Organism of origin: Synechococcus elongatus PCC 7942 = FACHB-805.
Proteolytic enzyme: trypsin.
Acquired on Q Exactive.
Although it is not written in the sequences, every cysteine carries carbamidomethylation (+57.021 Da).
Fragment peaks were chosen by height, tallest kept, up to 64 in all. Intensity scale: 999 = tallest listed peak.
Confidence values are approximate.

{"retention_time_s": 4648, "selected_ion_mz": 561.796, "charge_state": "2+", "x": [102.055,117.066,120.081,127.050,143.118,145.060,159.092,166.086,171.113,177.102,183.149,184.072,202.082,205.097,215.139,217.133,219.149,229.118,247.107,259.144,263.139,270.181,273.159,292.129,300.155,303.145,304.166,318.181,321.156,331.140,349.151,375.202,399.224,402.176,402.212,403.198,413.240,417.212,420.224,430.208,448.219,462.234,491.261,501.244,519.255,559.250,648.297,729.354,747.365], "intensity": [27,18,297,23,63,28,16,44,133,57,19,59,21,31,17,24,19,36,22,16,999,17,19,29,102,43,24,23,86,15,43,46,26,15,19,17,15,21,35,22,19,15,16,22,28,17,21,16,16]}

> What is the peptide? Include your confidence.
GSGFVAVEIPF (99%)

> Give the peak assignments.
imm E at 102.055, a2 at 117.066, imm F at 120.081, b2-H2O at 127.050, internal-VA-CO at 143.118, b2 at 145.060, y1 at 166.086, internal-VA at 171.113, internal-GF-CO at 177.102, b3-H2O at 184.072, b3 at 202.082, internal-GF at 205.097, internal-VE at 229.118, y2 at 263.139, internal-VAV at 270.181, internal-SGF at 292.129, internal-AVE at 300.155, internal-GFV at 304.166, internal-FVA at 318.181, a4 at 321.156, b4-H2O at 331.140, b4 at 349.151, internal-GFVA at 375.202, internal-VAVE at 399.224, internal-AVEI at 413.240, a5 at 420.224, b5-H2O at 430.208, b5 at 448.219, a6 at 491.261, b6-H2O at 501.244, b6 at 519.255, b8-H2O at 729.354, b8 at 747.365